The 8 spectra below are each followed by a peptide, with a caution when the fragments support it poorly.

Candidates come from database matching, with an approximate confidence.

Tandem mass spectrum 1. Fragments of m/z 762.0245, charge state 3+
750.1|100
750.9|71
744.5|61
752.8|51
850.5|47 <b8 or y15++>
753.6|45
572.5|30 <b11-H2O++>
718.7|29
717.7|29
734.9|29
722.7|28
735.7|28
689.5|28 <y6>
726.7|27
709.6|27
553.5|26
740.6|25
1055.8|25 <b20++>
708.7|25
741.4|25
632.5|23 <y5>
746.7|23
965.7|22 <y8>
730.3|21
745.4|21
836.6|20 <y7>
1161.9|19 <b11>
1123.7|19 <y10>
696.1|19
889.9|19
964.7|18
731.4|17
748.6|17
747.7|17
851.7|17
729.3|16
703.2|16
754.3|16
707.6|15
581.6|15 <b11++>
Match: M(diox)PPAVGHQPTLGTEM(ox)GSLQER
Chance of being right: 0.30
Runners-up: something else - 0.70

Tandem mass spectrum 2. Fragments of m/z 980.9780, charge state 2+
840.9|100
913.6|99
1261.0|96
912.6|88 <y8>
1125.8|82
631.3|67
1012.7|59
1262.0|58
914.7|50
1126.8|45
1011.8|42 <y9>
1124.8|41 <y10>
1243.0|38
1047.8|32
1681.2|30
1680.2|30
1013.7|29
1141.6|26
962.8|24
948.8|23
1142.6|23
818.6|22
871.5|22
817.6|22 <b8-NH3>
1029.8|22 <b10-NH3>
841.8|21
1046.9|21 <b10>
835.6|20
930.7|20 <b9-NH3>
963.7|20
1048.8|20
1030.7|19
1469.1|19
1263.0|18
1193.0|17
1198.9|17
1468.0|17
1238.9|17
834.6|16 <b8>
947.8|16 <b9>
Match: SGSLFDNILVSDDVDYAK as its M+3 isotope
Chance of being right: 0.45
Runners-up: SGSLFDN(deam)ILVSDDVDYAK as its M+2 isotope - 0.15; something else - 0.40

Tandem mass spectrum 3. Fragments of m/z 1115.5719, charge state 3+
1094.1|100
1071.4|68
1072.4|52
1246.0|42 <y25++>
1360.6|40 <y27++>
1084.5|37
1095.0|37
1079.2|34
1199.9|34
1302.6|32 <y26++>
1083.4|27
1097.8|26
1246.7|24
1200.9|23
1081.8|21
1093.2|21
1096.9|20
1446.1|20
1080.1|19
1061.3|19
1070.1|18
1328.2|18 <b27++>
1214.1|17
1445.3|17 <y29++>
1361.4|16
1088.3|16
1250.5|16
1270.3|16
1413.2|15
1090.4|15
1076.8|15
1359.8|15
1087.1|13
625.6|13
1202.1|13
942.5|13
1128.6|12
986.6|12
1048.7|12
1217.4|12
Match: EKVVGIDLGTTNSAVAAMEGGKPTIITN(deam)SEGQR
Chance of being right: 0.20
Runners-up: EKVVGIDLGTTN(deam)SAVAAMEGGKPTIITNSEGQR - 0.20; EKVVGIDLGTTNSAVAAMEGGKPTIITNSEGQ(deam)R - 0.10; something else - 0.50

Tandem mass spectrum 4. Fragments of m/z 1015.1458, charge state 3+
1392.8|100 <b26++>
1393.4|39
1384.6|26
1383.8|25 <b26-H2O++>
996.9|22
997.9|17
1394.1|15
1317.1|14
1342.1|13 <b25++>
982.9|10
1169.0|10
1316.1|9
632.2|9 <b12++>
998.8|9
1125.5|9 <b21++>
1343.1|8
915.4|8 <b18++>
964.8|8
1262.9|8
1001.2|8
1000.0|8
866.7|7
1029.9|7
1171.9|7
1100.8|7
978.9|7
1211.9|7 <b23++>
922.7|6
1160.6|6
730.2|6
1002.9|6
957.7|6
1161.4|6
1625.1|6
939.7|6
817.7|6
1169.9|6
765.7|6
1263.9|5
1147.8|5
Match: GPLEN(deam)LSDHLADPVANNAWAYATNFTPGS
Chance of being right: 0.35
Runners-up: GPLENLSDHLADPVAN(deam)NAWAYATNFTPGS - 0.20; GPLENLSDHLADPVANN(deam)AWAYATNFTPGS - 0.20; something else - 0.25

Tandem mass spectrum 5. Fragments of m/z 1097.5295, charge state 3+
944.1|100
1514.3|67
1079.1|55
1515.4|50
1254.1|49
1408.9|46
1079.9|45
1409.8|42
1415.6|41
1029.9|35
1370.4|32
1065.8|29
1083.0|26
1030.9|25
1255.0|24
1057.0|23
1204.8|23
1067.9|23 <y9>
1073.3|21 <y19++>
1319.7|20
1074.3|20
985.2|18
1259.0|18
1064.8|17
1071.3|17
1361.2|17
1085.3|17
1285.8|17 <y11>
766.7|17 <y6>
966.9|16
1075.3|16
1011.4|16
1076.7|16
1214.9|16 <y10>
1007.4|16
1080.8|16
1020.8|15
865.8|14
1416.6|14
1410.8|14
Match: EGLYFM(ox)ETSALDSTNVETAFTTVLTEIYK as its M+1 isotope
Chance of being right: 0.80
Runners-up: EGLYFM(ox)ETSALDSTN(deam)VETAFTTVLTEIYK - 0.10

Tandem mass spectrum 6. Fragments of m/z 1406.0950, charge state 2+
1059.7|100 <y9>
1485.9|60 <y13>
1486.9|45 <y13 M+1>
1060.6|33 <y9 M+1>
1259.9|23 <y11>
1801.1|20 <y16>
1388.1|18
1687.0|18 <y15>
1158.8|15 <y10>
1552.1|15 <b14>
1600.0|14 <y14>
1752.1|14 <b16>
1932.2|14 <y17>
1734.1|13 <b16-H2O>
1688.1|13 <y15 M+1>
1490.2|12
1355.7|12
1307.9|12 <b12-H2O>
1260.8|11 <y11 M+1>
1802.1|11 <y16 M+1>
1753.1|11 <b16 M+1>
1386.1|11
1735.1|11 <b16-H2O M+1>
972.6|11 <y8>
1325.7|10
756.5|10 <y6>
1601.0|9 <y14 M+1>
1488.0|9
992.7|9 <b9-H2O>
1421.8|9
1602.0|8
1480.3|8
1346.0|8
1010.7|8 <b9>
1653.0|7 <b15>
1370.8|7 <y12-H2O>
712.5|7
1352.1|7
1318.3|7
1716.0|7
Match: EAGFETIMMNSNPETVSTDYDTSDR as its M+1 isotope
Chance of being right: 0.90
Order not fixed by the main ion series: E1-M8, P13-E14, T18-D19, Y20-R25

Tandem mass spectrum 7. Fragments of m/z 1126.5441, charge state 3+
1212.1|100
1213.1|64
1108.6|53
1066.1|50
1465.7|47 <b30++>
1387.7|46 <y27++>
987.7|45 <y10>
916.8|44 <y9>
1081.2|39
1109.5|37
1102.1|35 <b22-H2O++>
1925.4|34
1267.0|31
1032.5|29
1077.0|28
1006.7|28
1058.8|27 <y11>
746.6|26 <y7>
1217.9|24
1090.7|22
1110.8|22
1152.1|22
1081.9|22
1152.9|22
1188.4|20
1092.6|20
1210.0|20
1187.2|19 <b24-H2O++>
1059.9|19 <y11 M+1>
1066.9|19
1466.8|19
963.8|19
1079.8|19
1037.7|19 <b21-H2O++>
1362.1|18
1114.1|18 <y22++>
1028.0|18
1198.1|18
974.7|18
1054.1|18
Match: SGAAVSMPGM(ox)MDTVLN(deam)LGLNDEVAAGLGQISGER
Chance of being right: 0.30
Runners-up: SGAAVSMPGM(ox)MDTVLNLGLN(deam)DEVAAGLGQISGER - 0.25; something else - 0.45

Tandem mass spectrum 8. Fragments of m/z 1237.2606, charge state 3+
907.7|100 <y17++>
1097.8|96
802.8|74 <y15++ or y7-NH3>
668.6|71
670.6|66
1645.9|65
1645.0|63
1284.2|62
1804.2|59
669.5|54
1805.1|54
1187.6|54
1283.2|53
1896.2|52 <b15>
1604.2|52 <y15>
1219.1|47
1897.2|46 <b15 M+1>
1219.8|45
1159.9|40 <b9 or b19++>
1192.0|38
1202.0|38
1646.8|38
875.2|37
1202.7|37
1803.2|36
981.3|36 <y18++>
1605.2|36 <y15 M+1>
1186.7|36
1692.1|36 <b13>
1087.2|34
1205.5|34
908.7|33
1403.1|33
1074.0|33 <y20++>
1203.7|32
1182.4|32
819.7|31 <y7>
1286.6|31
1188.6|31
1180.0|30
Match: IPWDM(ox)LNSWFQEQGFPLPDQSNSGVGMVFLPR as its M+1 isotope
Chance of being right: 0.40
Runners-up: IPWDM(ox)LNSWFQEQGFPLPDQSN(deam)SGVGMVFLPR - 0.15; something else - 0.45

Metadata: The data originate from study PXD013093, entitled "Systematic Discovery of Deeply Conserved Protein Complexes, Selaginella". The origin of the sample is Selaginella moellendorffii. Conditions of this sample: run type: fraction series; material: green tissue; extract: native protein extract, size exclusion chromatography; fraction: SEC fraction 20. For digestion, trypsin was used. The instrument used was Orbitrap Fusion Lumos. Fragments were measured at unit resolution, so match them within 0.5 m/z.